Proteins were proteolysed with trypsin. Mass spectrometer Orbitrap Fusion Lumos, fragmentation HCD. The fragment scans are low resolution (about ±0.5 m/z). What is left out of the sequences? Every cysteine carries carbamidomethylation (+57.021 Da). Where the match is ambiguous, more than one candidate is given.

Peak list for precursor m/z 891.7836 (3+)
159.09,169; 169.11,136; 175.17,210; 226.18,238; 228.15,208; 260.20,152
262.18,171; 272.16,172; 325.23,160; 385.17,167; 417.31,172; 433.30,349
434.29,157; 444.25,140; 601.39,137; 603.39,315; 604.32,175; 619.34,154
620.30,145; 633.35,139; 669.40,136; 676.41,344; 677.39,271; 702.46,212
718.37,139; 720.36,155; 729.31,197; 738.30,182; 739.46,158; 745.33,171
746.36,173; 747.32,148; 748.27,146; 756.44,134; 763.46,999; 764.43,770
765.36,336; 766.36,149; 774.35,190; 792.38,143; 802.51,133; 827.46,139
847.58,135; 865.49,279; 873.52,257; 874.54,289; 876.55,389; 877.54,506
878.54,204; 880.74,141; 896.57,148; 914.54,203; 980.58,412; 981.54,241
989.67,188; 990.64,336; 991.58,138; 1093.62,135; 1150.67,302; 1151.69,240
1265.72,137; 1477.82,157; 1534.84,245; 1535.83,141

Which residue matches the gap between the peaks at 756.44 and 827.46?
Taking the difference yields 71.02, in agreement with alanine (A), residue mass 71.04.

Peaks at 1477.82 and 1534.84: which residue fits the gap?
The distance between the peaks is 57.02, which fits the residue mass of glycine (G), 57.02.

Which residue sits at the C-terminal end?
Arginine (R).

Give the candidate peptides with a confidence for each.
VATAKPSTASPQGPDDGIDYVWLER, probability 99%

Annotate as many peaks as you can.
159.09 is immonium W, 175.17 is y1, 272.16 is b3, 325.23 is b4-H2O, 417.31 is y3, 433.30 is y6++, 603.39 is y4, 633.35 is y10++, 702.46 is y5, 756.44 is b8, 827.46 is b9, 847.58 is b18++ or y6-H2O, 865.49 is y6, 880.74 is y15++, 914.54 is b10, 980.58 is y7, 981.54 is y7 13C, 1093.62 is y8, 1150.67 is y9, 1151.69 is y9 13C, 1265.72 is y10, 1477.82 is y12, 1534.84 is y13, 1535.83 is y13 13C

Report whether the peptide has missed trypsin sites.
No missed sites.

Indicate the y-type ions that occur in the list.
y1, y3, y4, y5, y6, y7, y8, y9, y10, y12, y13 and y15.